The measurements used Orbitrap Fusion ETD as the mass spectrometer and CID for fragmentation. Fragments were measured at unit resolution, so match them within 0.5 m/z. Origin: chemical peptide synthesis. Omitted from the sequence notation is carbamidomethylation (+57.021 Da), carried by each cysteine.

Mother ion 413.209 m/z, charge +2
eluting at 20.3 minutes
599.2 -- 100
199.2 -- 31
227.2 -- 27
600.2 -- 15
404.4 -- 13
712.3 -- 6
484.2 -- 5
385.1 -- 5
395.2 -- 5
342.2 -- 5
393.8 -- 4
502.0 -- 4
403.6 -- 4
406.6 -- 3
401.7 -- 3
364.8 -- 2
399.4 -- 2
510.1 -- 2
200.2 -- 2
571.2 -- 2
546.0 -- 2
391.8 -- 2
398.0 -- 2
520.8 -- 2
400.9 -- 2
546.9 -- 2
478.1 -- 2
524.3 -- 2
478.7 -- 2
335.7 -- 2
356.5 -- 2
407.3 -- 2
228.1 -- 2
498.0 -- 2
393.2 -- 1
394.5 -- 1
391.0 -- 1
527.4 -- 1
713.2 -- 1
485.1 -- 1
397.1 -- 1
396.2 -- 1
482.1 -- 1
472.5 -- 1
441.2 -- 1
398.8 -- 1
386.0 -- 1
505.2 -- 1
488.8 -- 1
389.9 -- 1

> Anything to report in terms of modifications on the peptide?
Modifications to report: none.

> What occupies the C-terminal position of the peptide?
Histidine, written H.

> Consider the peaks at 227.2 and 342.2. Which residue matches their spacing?
The observed gap, 115.0, agrees with the residue mass of aspartate (D), 115.0.

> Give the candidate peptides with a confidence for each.
IIDVNDH
Estimated confidence: confident
Close rivals: none

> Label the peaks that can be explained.
- 199.2: a2
- 227.2: b2
- 342.2: b3
- 385.1: y3
- 386.0: y3 isotope
- 404.4: prec-H2O++
- 484.2: y4
- 485.1: y4 isotope
- 599.2: y5
- 600.2: y5 isotope
- 712.3: y6
- 713.2: y6 isotope

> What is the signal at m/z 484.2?
The peak at m/z 484.2 is the ion y4, which here means the last 4 residues (VNDH), charge 1+.

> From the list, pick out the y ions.
y3, y4, y5 and y6.

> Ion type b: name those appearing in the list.
b2 and b3.

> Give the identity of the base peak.
You are looking at y5 at m/z 599.2, which corresponds to the last 5 residues (DVNDH), charge 1+.